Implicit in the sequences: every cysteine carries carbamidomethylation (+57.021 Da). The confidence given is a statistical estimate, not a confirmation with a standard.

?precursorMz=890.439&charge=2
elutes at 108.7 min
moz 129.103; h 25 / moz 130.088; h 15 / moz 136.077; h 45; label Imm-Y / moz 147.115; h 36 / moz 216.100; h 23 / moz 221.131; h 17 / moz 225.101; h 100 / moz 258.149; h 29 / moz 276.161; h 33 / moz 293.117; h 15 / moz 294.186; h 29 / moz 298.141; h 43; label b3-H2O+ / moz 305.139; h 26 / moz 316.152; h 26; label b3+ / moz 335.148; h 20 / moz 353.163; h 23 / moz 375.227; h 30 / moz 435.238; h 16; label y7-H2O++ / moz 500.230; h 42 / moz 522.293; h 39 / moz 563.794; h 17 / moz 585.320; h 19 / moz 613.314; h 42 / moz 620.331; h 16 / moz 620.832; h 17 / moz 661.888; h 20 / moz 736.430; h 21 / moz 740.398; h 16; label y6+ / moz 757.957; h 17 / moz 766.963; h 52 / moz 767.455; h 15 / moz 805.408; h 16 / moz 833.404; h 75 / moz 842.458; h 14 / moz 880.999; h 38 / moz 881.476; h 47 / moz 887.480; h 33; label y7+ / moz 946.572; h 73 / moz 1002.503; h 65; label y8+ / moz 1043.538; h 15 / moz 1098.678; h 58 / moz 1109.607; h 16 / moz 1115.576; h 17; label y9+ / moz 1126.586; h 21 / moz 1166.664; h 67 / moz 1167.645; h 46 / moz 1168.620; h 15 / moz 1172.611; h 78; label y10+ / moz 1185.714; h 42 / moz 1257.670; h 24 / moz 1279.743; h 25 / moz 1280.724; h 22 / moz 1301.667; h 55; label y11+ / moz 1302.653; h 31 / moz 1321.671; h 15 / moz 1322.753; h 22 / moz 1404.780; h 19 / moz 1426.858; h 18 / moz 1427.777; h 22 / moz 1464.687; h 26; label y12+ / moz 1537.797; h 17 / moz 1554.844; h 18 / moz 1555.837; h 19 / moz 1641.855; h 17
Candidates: {"DSLYEGIDFYTSITR": 0.90}
Modifications: none
Neutral mass: 1778.863 Da
Cleavage: one end was not made by the enzyme

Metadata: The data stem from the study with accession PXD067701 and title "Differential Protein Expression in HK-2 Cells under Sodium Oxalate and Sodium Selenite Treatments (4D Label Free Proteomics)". The biological source of the sample is Homo sapiens. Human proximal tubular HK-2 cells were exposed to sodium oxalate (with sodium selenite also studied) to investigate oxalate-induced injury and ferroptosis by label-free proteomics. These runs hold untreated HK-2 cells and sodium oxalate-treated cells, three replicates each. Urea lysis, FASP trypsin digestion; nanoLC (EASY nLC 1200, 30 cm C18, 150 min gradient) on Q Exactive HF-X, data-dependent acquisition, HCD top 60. Experimental condition: strain: HK-2; material: cells. Cleaved with trypsin. The data were collected using HCD fragmentation.